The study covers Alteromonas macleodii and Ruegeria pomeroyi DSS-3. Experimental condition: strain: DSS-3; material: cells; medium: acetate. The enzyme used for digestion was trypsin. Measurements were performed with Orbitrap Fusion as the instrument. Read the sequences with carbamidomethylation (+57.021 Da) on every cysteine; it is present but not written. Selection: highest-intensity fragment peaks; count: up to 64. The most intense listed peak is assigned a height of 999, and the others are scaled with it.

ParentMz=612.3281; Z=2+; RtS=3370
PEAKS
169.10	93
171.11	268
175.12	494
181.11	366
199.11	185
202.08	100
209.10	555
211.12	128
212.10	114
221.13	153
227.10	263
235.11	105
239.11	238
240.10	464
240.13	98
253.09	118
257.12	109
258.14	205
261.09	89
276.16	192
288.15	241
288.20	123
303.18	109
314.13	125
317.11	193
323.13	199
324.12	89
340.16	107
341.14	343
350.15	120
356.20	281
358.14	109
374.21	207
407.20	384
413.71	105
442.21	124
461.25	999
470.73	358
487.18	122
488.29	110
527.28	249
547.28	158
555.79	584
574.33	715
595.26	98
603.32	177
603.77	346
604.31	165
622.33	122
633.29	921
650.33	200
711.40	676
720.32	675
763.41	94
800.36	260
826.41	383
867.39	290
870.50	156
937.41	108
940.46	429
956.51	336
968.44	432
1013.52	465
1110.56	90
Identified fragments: b2 at 171.11, y1 at 175.12, int. DH at 253.09, y2 at 303.18, y6++ at 356.20, y3 at 374.21, y7++ at 413.71, y4 at 461.25, y8++ at 470.73, y9++ at 527.28, y10-NH3++ at 547.28, y10++ at 555.79, y5 at 574.33, precursor-H2O++ at 603.32, a6 at 622.33, b6 at 650.33, y6 at 711.40, b7 at 763.41, y7 at 826.41, y8 at 940.46, y10 at 1110.56
Plausible peptides: {"LGLNDHLSAQR": 0.99}
Precursor mass error: -0.2 ppm
Share of listed intensity explained: 40%
From protein: Fe-S metabolism associated family protein (SPO2165, Q5LRG3)
Protein positions: 107-117
Likely also present: QQTFSPEMEK [z=2] - b2 at 257.12, y2 at 276.16, y3 at 407.20, y5 at 633.29, y6 at 720.32, y7 at 867.39, y8 at 968.44